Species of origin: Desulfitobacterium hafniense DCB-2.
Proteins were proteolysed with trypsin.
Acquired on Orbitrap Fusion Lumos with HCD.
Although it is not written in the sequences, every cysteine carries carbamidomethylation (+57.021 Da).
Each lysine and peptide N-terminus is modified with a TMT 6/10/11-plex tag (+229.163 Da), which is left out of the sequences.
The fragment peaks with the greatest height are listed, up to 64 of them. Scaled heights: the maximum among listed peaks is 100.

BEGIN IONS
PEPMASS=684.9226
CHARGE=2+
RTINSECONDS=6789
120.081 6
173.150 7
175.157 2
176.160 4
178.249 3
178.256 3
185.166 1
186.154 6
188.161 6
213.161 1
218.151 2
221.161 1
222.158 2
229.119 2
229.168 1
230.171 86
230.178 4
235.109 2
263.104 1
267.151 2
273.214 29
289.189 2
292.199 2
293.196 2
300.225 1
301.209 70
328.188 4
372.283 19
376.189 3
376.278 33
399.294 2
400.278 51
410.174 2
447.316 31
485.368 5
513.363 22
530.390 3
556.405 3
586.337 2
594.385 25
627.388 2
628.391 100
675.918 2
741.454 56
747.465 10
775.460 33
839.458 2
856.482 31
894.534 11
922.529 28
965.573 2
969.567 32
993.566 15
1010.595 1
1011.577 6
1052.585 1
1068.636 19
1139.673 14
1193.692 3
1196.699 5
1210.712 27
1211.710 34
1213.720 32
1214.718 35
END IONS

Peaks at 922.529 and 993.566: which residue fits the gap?
The gap comes to 71.037. The residue that fits is alanine (A), residue mass 71.037.

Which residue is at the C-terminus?
Lysine, symbol K.

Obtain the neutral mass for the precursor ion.
Neutral mass = 2 × (m/z − 1.00728) = 1367.831 Da.

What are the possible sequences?
AVLDFFAK
Reliability: almost certain

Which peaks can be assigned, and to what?
120.081 → immonium F
185.166 → internal VL-28
213.161 → internal VL
229.119 → internal LD
230.171 → tag ion
235.109 → internal DF-28
263.104 → internal DF
273.214 → a1
301.209 → b1
328.188 → internal VLD
372.283 → a2
376.189 → internal LDF
376.278 → y1
400.278 → b2
410.174 → internal DFF
447.316 → y2
485.368 → a3
513.363 → b3
594.385 → y3
628.391 → b4
675.918 → precursor-18^2
741.454 → y4
747.465 → a5
775.460 → b5
839.458 → y5-17
856.482 → y5
894.534 → a6
922.529 → b6
965.573 → a7
969.567 → y6
993.566 → b7
1068.636 → y7

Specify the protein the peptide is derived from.
MarR family transcriptional regulator (Dhaf_2006, B8FRC8), residues 6 to 13.